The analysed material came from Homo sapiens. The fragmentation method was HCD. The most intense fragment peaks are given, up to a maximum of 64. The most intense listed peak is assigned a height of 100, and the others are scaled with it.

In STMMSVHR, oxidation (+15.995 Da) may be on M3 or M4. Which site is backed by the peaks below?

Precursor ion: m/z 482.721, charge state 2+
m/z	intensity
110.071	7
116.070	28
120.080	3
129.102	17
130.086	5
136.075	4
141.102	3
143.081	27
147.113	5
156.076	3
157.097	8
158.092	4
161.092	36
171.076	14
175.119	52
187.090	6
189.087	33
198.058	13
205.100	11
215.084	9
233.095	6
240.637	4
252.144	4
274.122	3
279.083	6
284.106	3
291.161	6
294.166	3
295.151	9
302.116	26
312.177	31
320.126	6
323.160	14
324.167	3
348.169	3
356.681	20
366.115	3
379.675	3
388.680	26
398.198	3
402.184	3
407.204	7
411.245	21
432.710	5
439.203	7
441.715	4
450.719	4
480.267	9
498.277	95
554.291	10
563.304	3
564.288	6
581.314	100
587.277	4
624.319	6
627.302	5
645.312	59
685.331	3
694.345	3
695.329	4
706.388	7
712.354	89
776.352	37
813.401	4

On the basis of b3 at 320.126, y5++ at 323.160 and y5 at 645.312, the site that fits is M4, not M3. The site is M4, that is, STMM[+15.9949]SVHR.

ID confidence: very strong
Fragment assignments: y1 = 175.12 | y2 = 312.18 | y3 = 411.25 | y4 = 498.28 | y5 = 645.31 | y5++ = 323.16 | y6 = 776.35 | y6++ = 388.68 | y7++ = 439.20 | b2 = 189.09 | b3 = 320.13 | y1-NH3 = 158.09 | y2-H2O = 294.17 | y2-NH3 = 295.15 | y4-H2O = 480.27 | y4-H2O++ = 240.64 | y5-CH4SO = 581.31 | y5-H2O = 627.30 | y5-CH4SO++ = 291.16 | y6-CH4SO = 712.35 | y6-CH4SO++ = 356.68 | y6-H2O++ = 379.68 | y7-CH4SO = 813.40 | y7-CH4SO++ = 407.20 | b2-H2O = 171.08 | b3-H2O = 302.12 | a2 = 161.09 | precursor-CH4SO++ = 450.72 | internal TM-CO = 205.10 | internal TM-H2O = 215.08 | internal TM = 233.10 | internal MM[+15.9949] = 279.08 | internal SVH = 324.17 | internal MM[+15.9949]S = 366.12 | Imm-H = 110.07